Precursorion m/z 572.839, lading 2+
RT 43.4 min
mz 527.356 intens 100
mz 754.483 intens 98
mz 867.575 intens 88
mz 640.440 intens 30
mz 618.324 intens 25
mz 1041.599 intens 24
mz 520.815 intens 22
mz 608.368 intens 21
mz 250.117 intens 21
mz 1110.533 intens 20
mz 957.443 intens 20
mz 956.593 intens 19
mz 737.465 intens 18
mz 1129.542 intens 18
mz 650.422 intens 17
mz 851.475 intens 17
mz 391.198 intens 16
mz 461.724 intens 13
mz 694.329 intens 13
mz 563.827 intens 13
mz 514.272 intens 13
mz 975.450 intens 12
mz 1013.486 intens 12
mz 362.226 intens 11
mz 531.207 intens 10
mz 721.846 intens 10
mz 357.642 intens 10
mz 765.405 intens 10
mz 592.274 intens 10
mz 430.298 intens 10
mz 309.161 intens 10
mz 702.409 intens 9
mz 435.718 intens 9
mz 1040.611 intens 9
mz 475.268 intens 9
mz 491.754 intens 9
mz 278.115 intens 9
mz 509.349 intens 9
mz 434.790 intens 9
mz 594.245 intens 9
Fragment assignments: {"y4": 430.30, "y5 +P": 527.36, "y6 +I": 640.44, "y7 +N": 754.48, "y8 +L": 867.58, "b2 +NY": 278.12, "b3 +L": 391.20, "b5 +NI": 618.32, "a2": 250.12}
Candidate: NYLNIPVLAK (prob. 95%)
Elemental formula: C54H89N13O14 | Matched intensity: 49% | Backbone bonds with an ion: 5 of 9 | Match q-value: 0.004 | From protein: Outer membrane protein beta-barrel domain-containing protein (Fjoh_0125, A5FNR0) | Protein's organism: Flavobacterium johnsoniae | Measured neutral mass: 1143.663 Da

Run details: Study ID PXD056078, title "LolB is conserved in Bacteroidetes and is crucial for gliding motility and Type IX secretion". organism=Flavobacterium johnsoniae. The protein sample was treated with trypsin for digestion. The instrument used was timsTOF Pro.